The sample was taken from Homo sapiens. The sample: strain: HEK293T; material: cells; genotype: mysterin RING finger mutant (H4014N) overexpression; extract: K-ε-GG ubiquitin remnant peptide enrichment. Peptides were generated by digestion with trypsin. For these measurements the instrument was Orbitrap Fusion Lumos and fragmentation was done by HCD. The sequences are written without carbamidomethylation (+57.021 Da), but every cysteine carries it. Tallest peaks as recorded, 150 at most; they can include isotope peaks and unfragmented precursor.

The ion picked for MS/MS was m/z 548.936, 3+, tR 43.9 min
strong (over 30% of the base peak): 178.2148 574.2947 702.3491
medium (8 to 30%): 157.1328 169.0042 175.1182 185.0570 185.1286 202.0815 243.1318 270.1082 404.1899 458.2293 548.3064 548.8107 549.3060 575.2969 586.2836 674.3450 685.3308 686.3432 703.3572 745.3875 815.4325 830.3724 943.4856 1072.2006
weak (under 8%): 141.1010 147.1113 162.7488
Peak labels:
* 175.1182 = y1
* 404.1899 = y3
* 574.2947 = y5
* 702.3491 = y6
* 815.4325 = y7
* 943.4856 = y8
* 202.0815 = b2
* 830.3724 = b6
* 685.3308 = y6-NH3
* 185.0570 = b2-NH3
* 575.2969 = y5 iso1
* 703.3572 = y6 iso1
Top hit: SNEK(+114.04)EQLQGLNDR
Confidence: almost certain
Competing matches: -
Elemental formula: C65H109N23O27
Calculated mass: 1643.7863 Da
Bond coverage: 7 of 12
Observed mass: 1643.786 Da
Residues the ladder does not order: S1-N2, E3-E5, G9-L10, N11-D12